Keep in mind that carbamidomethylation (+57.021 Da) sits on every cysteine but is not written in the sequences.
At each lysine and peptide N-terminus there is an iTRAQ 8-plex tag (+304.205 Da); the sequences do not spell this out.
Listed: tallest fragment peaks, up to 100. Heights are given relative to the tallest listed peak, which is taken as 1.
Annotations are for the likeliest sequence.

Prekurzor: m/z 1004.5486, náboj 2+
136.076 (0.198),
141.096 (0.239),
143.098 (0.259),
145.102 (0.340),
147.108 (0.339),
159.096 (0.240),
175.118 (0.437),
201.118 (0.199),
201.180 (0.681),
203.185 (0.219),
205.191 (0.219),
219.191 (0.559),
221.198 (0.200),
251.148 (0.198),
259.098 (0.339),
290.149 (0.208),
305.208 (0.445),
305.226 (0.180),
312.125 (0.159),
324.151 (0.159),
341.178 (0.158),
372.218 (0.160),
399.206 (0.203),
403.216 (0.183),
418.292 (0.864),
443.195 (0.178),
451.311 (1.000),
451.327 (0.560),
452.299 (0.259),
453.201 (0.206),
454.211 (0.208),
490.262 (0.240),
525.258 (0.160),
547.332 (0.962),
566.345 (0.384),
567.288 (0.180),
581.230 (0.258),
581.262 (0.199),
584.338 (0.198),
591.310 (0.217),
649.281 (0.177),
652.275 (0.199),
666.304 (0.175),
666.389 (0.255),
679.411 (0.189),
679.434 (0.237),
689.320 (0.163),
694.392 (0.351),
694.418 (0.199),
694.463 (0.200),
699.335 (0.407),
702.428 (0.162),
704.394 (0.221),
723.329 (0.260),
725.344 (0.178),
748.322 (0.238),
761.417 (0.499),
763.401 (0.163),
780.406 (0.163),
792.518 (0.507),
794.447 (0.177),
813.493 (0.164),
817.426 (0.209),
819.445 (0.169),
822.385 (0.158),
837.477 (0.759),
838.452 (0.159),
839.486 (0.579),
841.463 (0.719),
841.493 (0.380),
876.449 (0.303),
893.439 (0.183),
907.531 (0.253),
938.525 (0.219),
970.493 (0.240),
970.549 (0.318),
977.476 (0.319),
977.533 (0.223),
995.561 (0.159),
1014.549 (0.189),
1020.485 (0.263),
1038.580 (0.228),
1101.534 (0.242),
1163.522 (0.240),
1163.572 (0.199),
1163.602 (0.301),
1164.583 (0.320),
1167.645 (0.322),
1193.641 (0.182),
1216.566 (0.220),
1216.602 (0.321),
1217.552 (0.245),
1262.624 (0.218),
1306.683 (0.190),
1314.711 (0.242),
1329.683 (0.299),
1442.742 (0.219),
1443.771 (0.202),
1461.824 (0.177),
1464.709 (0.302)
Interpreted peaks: 451.31 y1; 566.35 y2; 679.43 y3; 792.52 y4; 907.53 y5; 1038.58 y6; 1167.65 y7; 1314.71 y8; 418.29 b1; 547.33 b2; 694.42 b3; 841.46 b4; 1216.60 b7; 1329.68 b8; 1442.74 b9; 1443.77 y9-H2O; 995.56 parent-H2O++
Best match: LEFFEMDLLDK - 99%
Mods: only the fixed ones; Elemental formula: C79[13C]14H146N18[15N]2O26S; Monoisotopic mass: 2007.0848 Da; Error: -1.1 ppm; Bond coverage: 10 of 10; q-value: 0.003; Neutral mass: 2007.083 Da; Cleavage: one end was not made by the enzyme; Order not shown by the fragments: none

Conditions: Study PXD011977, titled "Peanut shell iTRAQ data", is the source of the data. The sample was obtained from Arachis hypogaea. Sample details: run type: fraction series; material: shell; extract: high-pH reversed-phase peptide fraction; itraq channels: mixed treatment conditions. Digested with trypsin. Note that the instrument was TripleTOF 5600.